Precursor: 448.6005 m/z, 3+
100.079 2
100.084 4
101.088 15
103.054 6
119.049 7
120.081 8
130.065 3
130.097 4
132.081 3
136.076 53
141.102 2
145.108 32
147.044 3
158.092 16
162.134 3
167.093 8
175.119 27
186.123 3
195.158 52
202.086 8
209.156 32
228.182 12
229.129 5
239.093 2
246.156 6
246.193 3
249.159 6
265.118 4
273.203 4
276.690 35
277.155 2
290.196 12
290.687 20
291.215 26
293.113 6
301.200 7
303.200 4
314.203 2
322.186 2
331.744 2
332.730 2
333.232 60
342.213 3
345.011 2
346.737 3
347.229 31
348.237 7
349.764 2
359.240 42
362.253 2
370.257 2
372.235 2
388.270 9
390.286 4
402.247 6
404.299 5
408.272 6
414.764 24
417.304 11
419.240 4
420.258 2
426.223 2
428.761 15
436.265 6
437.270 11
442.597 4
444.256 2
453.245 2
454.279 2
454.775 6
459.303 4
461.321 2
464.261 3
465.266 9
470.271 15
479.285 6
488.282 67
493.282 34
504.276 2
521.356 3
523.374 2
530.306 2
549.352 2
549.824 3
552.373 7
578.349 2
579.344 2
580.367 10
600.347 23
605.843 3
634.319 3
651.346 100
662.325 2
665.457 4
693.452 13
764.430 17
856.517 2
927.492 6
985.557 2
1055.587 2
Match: [+144.1021]-K[+144.1021]YLYEIAR
Estimated probability: 99%
Next best: none in contention
Calculated monoisotopic mass: 1342.7853 Da
Error: -4.2 ppm
Explained intensity: 55%
Neutral mass: 1342.780 Da
Stretches of unproven order: none
Explained peaks: 651.346 = y5, 488.282 = y4, 136.076 = immonium Y, 359.240 = y3, 493.282 = b5²⁺, 145.108 = cleaved tag, 209.156 = b1²⁺, 347.229 = b3²⁺, 175.119 = y1, 290.687 = b2²⁺, 764.430 = y6, 158.092 = y1-NH3, 428.761 = b4²⁺, 470.271 = y4-H2O, 693.452 = b3, 417.304 = b1, 580.367 = b2, 552.373 = a2, 249.159 = int(YL-CO), 293.113 = int(YE), 927.492 = y7, 246.156 = y2, 229.129 = y2-NH3, 442.597 = precursor-H2O³⁺, 665.457 = a3, 265.118 = int(YE-CO), 634.319 = y5-NH3, 342.213 = y3-NH3, 549.824 = b6²⁺, 856.517 = b4, 985.557 = b5, 277.155 = int(YL)

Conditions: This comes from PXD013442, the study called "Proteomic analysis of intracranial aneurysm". Organism of origin: Homo sapiens. The digestion used trypsin. Recorded with HCD fragmentation (instrument: LTQ Orbitrap).